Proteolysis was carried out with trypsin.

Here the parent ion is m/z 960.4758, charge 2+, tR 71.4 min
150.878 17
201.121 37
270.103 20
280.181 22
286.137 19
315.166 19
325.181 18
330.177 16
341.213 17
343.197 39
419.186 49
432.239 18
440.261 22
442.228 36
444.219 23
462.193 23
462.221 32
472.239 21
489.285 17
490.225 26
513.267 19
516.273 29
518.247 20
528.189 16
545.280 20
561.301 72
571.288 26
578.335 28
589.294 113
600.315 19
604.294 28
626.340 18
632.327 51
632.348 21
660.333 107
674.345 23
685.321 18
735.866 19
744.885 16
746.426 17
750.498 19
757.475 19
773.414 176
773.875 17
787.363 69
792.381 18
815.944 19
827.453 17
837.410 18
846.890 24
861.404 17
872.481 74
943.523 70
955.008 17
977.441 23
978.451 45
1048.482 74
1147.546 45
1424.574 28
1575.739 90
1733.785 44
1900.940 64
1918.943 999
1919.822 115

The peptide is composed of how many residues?
Length: 19 residues.

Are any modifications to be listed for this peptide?
No, none to report.

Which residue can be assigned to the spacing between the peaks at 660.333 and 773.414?
The observed gap, 113.081, agrees with the residue mass of leucine or isoleucine (L/I), 113.084.

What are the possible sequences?
1) FVGDAVAIVAGETEEAVDK: 0.99

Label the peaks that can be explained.
  286.137 internal-DAV
  343.197 y3-18
  419.186 b4
  432.239 y4
  490.225 b5
  561.301 a6
  571.288 b6-18
  589.294 b6
  660.333 b7
  773.414 b8
  837.410 y17^2+
  872.481 b9
  943.523 b10
  977.441 y9
  1048.482 y10
  1147.546 y11